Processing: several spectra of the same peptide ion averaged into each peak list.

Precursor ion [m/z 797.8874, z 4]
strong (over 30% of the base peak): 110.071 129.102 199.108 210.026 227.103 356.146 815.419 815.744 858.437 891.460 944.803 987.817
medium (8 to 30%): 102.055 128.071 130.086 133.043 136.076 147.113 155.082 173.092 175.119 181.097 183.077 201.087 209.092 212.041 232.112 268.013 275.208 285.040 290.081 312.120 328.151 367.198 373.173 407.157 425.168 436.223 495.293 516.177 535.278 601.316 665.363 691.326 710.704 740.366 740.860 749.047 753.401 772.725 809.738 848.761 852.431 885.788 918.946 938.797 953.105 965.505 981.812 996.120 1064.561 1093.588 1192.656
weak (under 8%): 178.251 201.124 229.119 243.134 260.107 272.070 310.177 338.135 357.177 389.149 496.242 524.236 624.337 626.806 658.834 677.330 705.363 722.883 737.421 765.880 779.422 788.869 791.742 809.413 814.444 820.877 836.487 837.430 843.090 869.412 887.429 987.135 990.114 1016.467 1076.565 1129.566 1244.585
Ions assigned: {"imm. E": 102.055, "imm. H": 110.071, "y_1-H2O": 129.102, "y_1-NH3": 130.086, "imm. C(cam)": 133.043, "imm. Y": 136.076, "y_1": 147.113, "y_2": 310.177, "b_3": 357.177, "y_3": 367.198, "b_6²⁺": 373.173, "int(EC(+57.02)V)": 389.149, "y_4": 496.242, "y_10²⁺": 601.316, "y_13²⁺": 779.422, "y_22³⁺": 815.419, "y_22³⁺ iso1": 815.744, "y_7": 837.430, "y_15²⁺": 858.437, "y_25³⁺": 944.803, "y_8": 965.505, "y_9": 1064.561}
Best match: REAEC(+57.02)VEADSGRLASELNHVQEVLEGYK (90%)
Molecular formula: C133H214N40O49S
Share of listed intensity explained: 30%

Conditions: Sample origin: Homo sapiens. Ions fragmented via HCD.